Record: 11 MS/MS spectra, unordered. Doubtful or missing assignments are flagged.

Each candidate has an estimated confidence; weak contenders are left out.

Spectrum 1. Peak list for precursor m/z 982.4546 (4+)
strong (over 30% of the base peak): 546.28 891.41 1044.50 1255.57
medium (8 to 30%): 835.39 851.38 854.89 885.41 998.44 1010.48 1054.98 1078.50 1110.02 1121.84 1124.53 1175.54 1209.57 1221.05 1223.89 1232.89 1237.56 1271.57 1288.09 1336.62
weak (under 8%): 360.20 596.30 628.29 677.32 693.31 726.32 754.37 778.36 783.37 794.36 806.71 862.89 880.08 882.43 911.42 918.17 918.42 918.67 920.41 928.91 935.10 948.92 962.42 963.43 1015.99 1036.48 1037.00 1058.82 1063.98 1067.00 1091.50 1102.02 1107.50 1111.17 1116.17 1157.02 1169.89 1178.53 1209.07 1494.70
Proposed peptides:
1. VSAPPGSSAQQNMPPQMMGGPIQASAEVAQQGTM(ox)WQGR, high
Mods: oxidation on M34; Theoretical neutral mass: 3925.7968 Da
Peaks accounted for:
360.20 y3 +QGR
546.28 y4 +W
693.31 y5 +M(ox)
794.36 y6 +T
851.38 y7 +G
1107.50 y9 +QQ
1178.53 y10 +A
1015.99 y19^2+
1044.50 y20^2+ +G
1110.02 y21^2+ +M
1175.54 y22^2+ +M
1288.09 y24^2+ +PQ
1336.62 y25^2+ +P
918.17 y35^4+
596.30 b7
754.37 b9 +SA
882.43 b10 +Q
1010.48 b11 +Q
1124.53 b12 +N
1255.57 b13 +M
962.42 y8-NH3
1237.56 b13-H2O
918.42 y35^4+ 13C
918.67 y35^4+ 13C2

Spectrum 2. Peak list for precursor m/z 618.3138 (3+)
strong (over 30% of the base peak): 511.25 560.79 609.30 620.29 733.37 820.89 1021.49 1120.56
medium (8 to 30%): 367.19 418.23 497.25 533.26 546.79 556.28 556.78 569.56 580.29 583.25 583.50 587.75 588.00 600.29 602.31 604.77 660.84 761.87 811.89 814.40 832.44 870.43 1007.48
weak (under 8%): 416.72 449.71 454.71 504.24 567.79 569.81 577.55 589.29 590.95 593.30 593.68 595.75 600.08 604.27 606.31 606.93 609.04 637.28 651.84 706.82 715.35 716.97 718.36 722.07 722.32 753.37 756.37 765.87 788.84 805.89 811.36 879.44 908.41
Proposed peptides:
1. IVEQGHEDLVLSDSSPK, very high
Mods: none; Theoretical neutral mass: 1851.9214 Da
Peaks accounted for:
418.23 y4
533.26 y5 +D
620.29 y6 +S
733.37 y7 +L
367.19 y7^2+
832.44 y8 +V
416.72 y8^2+
756.37 y14^2+
820.89 y15^2+ +E
870.43 y16^2+ +V
908.41 b8
454.71 b8^2+
1021.49 b9 +L
511.25 b9^2+
1120.56 b10 +V
560.79 b10^2+
660.84 b12^2+ +LS
718.36 b13^2+ +D
761.87 b14^2+ +S
811.89 y15-H2O^2+
651.84 b12-H2O^2+

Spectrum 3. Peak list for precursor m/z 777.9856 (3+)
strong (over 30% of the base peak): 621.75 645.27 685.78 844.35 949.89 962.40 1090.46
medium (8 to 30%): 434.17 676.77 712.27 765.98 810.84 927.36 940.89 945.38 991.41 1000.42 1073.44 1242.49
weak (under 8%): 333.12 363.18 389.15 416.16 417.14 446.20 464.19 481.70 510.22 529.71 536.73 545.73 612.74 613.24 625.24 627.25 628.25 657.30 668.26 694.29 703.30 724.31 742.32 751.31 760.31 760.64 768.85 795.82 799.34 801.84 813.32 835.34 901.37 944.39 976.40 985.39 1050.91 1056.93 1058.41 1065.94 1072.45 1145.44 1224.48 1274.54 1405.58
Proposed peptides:
1. NSMTPNPGYQPSMNTSDM(ox)MGR, high
Mods: oxidation on M18; Theoretical neutral mass: 2330.9388 Da
Peaks accounted for:
363.18 y3 +MGR
510.22 y4 +M(ox)
625.24 y5 +D
712.27 y6 +S
813.32 y7 +T
927.36 y8 +N
464.19 y8^2+
1058.41 y9 +M
529.71 y9^2+
1145.44 y10 +S
1242.49 y11 +P
621.75 y11^2+
685.78 y12^2+ +Q
795.82 y14^2+ +GY
844.35 y15^2+ +P
901.37 y16^2+ +N
949.89 y17^2+ +P
1000.42 y18^2+ +T
1065.94 y19^2+ +M
333.12 b3 +NSM
434.17 b4 +T
645.27 b6 +PN
742.32 b7 +P
799.34 b8 +G
962.40 b9 +Y
1090.46 b10 +Q
1274.54 b12 +PS
1405.58 b13 +M
1224.48 y11-H2O
612.74 y11-H2O^2+
613.24 y11-NH3^2+
676.77 y12-H2O^2+
835.34 y15-H2O^2+
940.89 y17-H2O^2+
991.41 y18-H2O^2+
1056.93 y19-H2O^2+
416.16 b4-H2O
417.14 b4-NH3
627.25 b6-H2O
724.31 b7-H2O
944.39 b9-H2O
945.38 b9-NH3
1072.45 b10-H2O
1073.44 b10-NH3
446.20 PGYQ internal
657.30 PNPGYQ internal

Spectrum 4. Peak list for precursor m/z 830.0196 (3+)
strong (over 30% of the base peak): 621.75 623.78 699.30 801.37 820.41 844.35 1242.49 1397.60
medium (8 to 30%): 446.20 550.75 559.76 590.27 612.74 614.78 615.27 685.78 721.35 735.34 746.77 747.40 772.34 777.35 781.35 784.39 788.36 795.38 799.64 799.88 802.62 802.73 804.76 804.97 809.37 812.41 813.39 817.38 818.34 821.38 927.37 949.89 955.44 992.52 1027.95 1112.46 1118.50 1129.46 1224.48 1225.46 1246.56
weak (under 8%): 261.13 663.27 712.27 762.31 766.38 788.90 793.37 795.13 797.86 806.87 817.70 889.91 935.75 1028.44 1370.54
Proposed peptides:
1. RNSMTPNPGYQPSMNTSDM(ox)MGR, low
2. RNSMTPNPGYQPSMNTSDMM(ox)GR, low
Peaks accounted for (top candidate):
712.27 y6
927.37 y8 +NT
1242.49 y11 +PSM
621.75 y11^2+
685.78 y12^2+ +Q
844.35 y15^2+ +PGY
949.89 y17^2+ +PN
590.27 b5
801.37 b7 +PN
955.44 b9 +PG
1118.50 b10 +Y
559.76 b10^2+
1246.56 b11 +Q
623.78 b11^2+
781.35 b14^2+ +PSM
1224.48 y11-H2O
1225.46 y11-NH3
612.74 y11-H2O^2+
550.75 b10-H2O^2+
614.78 b11-H2O^2+
615.27 b11-NH3^2+
772.34 b14-H2O^2+
446.20 PGYQ internal

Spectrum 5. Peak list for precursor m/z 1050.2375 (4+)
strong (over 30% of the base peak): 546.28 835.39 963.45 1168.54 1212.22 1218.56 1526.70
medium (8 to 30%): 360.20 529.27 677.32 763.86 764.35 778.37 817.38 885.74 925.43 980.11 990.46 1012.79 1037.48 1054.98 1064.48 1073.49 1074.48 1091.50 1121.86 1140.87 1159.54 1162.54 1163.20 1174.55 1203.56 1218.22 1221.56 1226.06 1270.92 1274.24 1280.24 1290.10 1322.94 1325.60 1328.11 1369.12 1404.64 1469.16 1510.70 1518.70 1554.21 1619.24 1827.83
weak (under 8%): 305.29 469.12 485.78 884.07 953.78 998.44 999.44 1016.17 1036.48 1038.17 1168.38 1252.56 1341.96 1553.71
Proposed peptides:
1. DRVSAPPGSSAQQNMPPQMM(ox)GGPIQASAEVAQQGTMWQGR, moderate
2. DRVSAPPGSSAQQNMPPQM(ox)MGGPIQASAEVAQQGTMWQGR, very low
Peaks accounted for (top candidate):
360.20 y3 +QGR
546.28 y4 +W
677.32 y5 +M
778.37 y6 +T
835.39 y7 +G
963.45 y8 +Q
1091.50 y9 +Q
1162.54 y10 +A
529.27 b5
1526.70 b15
763.86 b15^2+
990.46 b19^2+
1226.06 b24^2+
1290.10 b25^2+ +Q
1325.60 b26^2+ +A
1369.12 b27^2+ +S
1404.64 b28^2+ +A
1469.16 b29^2+ +E
1518.70 b30^2+ +V
1554.21 b31^2+ +A
817.38 y7-H2O
1073.49 y9-H2O
1074.48 y9-NH3
1328.11 y25-NH3^2+
764.35 b15^2+ 13C

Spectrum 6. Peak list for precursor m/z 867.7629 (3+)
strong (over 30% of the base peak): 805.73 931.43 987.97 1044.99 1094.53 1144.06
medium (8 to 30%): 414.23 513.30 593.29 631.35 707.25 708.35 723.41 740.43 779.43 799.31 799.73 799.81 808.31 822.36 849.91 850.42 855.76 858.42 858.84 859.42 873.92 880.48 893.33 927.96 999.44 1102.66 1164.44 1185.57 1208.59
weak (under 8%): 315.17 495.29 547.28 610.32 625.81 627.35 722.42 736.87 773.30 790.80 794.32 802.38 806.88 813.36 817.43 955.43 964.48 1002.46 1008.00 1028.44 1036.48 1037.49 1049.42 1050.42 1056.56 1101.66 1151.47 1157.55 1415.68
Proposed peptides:
1. SVQVVNLDPAAEHFNYPVM(ox)ADIR, high
Mods: oxidation on M19; Theoretical neutral mass: 2600.2693 Da
Peaks accounted for:
817.43 y7
1094.53 y9 +NY
873.92 y15^2+
931.43 y16^2+ +D
987.97 y17^2+ +L
1044.99 y18^2+ +N
1144.06 y20^2+ +VV
805.73 y21^3+ +Q
315.17 b3 +SVQ
414.23 b4 +V
513.30 b5 +V
627.35 b6 +N
740.43 b7 +L
1157.55 b21^2+
1036.48 y18-NH3^2+
495.29 b5-H2O
610.32 b6-NH3
722.42 b7-H2O
723.41 b7-NH3

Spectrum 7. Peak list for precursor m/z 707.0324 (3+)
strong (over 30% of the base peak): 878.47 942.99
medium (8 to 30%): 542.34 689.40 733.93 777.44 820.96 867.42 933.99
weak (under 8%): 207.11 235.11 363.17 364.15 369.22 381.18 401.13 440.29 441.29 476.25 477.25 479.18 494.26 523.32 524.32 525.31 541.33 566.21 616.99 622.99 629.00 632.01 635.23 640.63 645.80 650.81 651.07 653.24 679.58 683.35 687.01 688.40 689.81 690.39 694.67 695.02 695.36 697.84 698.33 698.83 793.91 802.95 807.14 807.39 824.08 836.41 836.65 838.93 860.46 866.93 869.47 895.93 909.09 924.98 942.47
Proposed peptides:
1. AYEDSSPSLLLSMTVPPRR, high
Mods: none; Theoretical neutral mass: 2118.0779 Da
Peaks accounted for:
733.93 y13^2+
777.44 y14^2+ +S
820.96 y15^2+ +S
878.47 y16^2+ +D
942.99 y17^2+ +E
629.00 y17^3+
683.35 y18^3+ +Y
235.11 b2 +AY
364.15 b3 +E
479.18 b4 +D
566.21 b5 +S
653.24 b6 +S
869.47 y16-H2O^2+
933.99 y17-H2O^2+
635.23 b6-H2O
207.11 a2

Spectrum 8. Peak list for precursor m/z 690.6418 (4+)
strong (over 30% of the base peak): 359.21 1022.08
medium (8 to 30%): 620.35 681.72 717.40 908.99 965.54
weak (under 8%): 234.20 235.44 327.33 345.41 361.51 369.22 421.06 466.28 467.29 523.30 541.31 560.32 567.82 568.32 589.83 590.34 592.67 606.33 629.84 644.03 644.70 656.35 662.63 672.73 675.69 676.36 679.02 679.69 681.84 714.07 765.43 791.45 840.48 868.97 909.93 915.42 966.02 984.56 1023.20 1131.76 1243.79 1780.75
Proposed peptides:
1. LLPPGPPPGRPPGPPPGPPPGLPPGPPPR, high
Mods: none; Theoretical neutral mass: 2758.5435 Da
Peaks accounted for:
369.22 y3 +PPR
466.28 y4 +P
523.30 y5 +G
620.35 y6 +P
717.40 y7 +P
359.21 y7^2+
984.56 y10 +PGL
541.31 y11^2+ +P
589.83 y12^2+ +P
791.45 b17^2+
965.54 b21^2+
1022.08 b22^2+ +L
590.34 y12^2+ 13C

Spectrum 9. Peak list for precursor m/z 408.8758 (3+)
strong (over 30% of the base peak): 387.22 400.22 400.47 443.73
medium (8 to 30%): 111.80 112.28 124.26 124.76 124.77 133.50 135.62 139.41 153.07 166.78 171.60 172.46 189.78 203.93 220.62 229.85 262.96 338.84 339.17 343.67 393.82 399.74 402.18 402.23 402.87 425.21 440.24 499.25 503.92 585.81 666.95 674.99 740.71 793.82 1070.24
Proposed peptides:
1. (pyro)-QVQSLM(ox)VHQR, high
Mods: cyclisation to pyroglutamate on the N-terminus and oxidation on M6; Theoretical neutral mass: 1223.6081 Da
Peaks accounted for:
440.24 y3 +HQR
220.62 y3^2+
343.67 y5^2+ +M(ox)V
400.22 y6^2+ +L
443.73 y7^2+ +S
338.84 y8^3+ +Q
339.17 b3 +(pyro)-QVQ
499.25 y8-NH3^2+
402.87 prec-H2O^3+

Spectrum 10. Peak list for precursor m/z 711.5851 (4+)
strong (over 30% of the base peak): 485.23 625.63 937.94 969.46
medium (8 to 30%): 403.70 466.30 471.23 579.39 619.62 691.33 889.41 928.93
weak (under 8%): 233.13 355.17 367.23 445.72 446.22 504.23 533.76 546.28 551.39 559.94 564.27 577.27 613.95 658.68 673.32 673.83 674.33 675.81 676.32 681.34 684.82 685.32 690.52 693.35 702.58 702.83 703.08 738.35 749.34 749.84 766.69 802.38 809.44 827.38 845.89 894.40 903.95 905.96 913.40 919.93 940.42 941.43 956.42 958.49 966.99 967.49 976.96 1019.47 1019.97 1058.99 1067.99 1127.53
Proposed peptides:
1. ASHHIYPYPSSQEDEEWLRPVM(ox)R, high
Mods: oxidation on M22; Theoretical neutral mass: 2842.3133 Da
Peaks accounted for:
673.83 y10^2+
738.35 y11^2+ +E
802.38 y12^2+ +Q
845.89 y13^2+ +S
564.27 y13^3+
889.41 y14^2+ +S
937.94 y15^2+ +P
625.63 y15^3+
1019.47 y16^2+ +Y
1067.99 y17^2+ +P
766.69 y18^3+ +Y
546.28 b5
355.17 b6^2+ +Y
403.70 b7^2+ +P
969.46 b8 +Y
485.23 b8^2+
533.76 b9^2+ +P
577.27 b10^2+ +S
684.82 b12^2+ +SQ
749.34 b13^2+ +E
928.93 y15-H2O^2+
1058.99 y17-H2O^2+
691.33 b6-H2O
675.81 b12-H2O^2+
674.33 y10^2+ 13C
676.32 b12-H2O^2+ 13C
685.32 b12^2+ 13C
749.84 b13^2+ 13C
1019.97 y16^2+ 13C

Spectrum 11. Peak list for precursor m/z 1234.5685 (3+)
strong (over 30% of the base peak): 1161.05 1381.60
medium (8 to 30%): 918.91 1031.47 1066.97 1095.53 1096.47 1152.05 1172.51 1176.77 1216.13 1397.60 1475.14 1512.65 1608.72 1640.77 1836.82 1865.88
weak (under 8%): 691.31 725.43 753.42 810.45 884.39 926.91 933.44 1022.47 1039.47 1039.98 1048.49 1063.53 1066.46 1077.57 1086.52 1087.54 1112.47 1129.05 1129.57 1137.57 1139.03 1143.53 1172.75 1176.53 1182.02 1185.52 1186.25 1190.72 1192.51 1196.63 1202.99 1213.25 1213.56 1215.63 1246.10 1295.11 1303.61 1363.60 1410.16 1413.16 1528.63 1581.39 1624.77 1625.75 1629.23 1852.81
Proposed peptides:
1. VRTEPGIGPEGNM(ox)GTGAPQPNLMPSTPDSGMYSPSR, high
Mods: oxidation on M13; Theoretical neutral mass: 3700.6920 Da
Peaks accounted for:
884.39 y8
1096.47 y10 +PD
1381.60 y13 +PST
691.31 y13^2+
1512.65 y14 +M
1836.82 y17 +PNL
918.91 y17^2+
1031.47 y19^2+ +PQ
1475.14 y29^2+
1608.72 y32^2+ +PGI
753.42 b7
810.45 b8 +G
1640.77 b17
1865.88 b19 +PQ
933.44 b19^2+
1095.53 b22^2+ +PNL
1161.05 b23^2+ +M
1303.61 b26^2+ +PST
1363.60 y13-H2O
1022.47 y19-H2O^2+
1086.52 b22-H2O^2+
1152.05 b23-H2O^2+
1295.11 b26-NH3^2+
725.43 a7

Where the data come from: Origin (species): Mus musculus. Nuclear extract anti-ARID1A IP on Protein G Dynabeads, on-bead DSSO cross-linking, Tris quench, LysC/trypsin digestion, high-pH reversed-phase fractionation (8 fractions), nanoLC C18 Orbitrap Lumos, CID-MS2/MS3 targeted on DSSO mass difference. Sample conditions: strain: mouse embryonic stem cells; material: nuclear extract; treatment: DSSO cross-linking; extract: anti-ARID1A immunoprecipitation, high-pH reversed-phase fractionated. Protein cleavage by trypsin. Fragmentation: CID; instrument: Orbitrap Fusion Lumos.